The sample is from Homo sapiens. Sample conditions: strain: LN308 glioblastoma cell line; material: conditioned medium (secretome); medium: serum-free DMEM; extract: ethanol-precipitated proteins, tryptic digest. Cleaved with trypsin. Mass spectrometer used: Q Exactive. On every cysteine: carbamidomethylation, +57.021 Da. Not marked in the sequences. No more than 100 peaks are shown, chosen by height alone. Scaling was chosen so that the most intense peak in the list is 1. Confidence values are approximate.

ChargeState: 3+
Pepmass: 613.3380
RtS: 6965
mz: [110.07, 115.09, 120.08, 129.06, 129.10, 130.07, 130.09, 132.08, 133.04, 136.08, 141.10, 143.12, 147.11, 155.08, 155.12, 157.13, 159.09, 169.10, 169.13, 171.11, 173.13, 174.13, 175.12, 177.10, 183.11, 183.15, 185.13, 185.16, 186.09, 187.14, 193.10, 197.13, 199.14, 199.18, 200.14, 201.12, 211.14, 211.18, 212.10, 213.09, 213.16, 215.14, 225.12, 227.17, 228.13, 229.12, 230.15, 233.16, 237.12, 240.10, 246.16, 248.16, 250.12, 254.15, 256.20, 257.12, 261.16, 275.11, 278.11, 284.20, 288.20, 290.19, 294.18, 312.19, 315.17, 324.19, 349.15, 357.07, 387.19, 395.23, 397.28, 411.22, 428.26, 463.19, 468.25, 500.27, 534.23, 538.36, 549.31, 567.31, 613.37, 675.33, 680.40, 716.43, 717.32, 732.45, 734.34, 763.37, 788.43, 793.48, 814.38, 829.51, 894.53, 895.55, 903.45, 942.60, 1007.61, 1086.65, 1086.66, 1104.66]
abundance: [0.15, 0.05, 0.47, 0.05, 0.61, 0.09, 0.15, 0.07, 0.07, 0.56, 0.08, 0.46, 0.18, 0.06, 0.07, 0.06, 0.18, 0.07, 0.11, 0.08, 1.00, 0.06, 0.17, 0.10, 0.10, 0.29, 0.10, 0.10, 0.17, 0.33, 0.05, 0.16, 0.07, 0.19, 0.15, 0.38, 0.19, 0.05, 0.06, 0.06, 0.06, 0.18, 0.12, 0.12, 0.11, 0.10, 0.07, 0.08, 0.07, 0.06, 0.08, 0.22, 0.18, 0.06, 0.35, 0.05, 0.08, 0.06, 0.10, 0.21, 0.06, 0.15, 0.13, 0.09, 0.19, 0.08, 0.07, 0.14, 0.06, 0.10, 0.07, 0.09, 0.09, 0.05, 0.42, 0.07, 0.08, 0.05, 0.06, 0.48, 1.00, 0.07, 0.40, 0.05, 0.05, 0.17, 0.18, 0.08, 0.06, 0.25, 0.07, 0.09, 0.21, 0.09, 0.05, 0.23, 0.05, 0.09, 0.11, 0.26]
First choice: SINYGQAPLTLLVGYTK
Match probability: 0.99
Calculated mass: 1836.9985 Da; Error: -3.5 ppm; Backbone bonds with an ion: 12 of 16; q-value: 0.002; Organism: Bos taurus; Neutral mass: 1836.992 Da; Cleavage: one end was not made by the enzyme; Order not fixed by the main ion series: S1-I2, Y4-A7
Explained peaks: y1-H2O at 129.10 | y1-NH3 at 130.09 | imm(Y) at 136.08 | y1 at 147.11 | a2 at 173.13 | a2 iso1 at 174.13 | b2-H2O at 183.11 | b2 at 201.12 | y2-H2O at 230.15 | y2 at 248.16 | int. GQA at 257.12 | int. PLT-H2O at 294.18 | int. PLT at 312.19 | b3 at 315.17 | int. YGQ at 349.15 | y3 at 411.22 | int. NYGQ at 463.19 | y4 at 468.25 | int. PLTLL at 538.36 | y5-H2O at 549.31 | y5 at 567.31 | y6 at 680.40 | b7-NH3 at 717.32 | b7 at 734.34 | y7 at 793.48 | y8 at 894.53 | y9 at 1007.61 | y10-H2O at 1086.66 | y10 at 1104.66